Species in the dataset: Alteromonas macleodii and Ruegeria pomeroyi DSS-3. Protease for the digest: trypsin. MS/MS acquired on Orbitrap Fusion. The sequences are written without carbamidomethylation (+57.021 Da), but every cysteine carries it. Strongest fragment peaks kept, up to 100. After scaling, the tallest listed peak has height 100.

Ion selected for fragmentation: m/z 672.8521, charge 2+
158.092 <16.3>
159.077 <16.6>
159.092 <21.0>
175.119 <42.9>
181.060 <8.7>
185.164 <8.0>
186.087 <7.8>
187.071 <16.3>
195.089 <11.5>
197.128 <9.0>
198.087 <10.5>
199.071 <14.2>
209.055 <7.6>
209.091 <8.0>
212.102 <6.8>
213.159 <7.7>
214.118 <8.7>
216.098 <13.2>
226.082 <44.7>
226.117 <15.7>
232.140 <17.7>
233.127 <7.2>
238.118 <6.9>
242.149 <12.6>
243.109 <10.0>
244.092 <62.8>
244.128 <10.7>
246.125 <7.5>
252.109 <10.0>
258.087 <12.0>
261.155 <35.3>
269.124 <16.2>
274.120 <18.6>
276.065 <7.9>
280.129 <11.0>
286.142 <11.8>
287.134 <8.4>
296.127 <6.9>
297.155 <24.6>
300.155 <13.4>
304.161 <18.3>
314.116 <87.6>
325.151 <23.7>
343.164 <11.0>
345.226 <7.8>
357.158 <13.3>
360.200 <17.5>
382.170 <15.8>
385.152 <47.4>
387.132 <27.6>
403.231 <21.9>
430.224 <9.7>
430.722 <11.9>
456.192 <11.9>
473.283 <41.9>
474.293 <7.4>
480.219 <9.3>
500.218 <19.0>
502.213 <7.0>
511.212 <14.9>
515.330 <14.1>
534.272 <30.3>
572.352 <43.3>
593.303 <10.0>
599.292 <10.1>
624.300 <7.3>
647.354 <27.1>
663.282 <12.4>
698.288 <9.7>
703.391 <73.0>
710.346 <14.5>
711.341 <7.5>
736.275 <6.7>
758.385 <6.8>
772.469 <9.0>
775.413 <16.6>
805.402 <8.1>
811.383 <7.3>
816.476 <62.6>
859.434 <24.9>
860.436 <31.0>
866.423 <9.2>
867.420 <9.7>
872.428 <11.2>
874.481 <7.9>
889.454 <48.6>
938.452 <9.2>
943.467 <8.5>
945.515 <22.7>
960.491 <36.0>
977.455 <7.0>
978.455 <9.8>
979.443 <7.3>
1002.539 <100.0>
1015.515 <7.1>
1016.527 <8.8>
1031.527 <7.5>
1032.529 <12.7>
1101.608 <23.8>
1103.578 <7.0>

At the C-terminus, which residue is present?
R = arginine.

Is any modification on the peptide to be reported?
Nope.

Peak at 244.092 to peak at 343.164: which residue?
A gap of 99.072 fits valine (V), residue mass 99.068.

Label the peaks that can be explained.
y1 +R 175.119; y2 +G 232.140; y3 +Q 360.200; y4 +I 473.283; y5 +V 572.352; y6 +M 703.391; y7 +L 816.476; y8 +E 945.515; y9 +G 1002.539; y10 +V 1101.608; b2 +EN 244.092; b3 +V 343.164; y1-NH3 158.092; b2-H2O 226.082; b3-H2O 325.151; b4-H2O 382.170; b5-H2O 511.212; b6-H2O 624.300; a2 216.098; internal VGE 286.142; internal GEL 300.155

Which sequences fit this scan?
ENVGELMVIQGR, probability 0.99

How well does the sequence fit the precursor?
Referenced to the computed m/z of 672.8506, the error is +2.2 ppm.

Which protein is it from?
Zinc metalloprotease (SPO1636, Q5LSX8, Ruegeria pomeroyi), residues 345 to 356.

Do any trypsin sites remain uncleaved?
Zero missed sites.

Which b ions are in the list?
b2 and b3.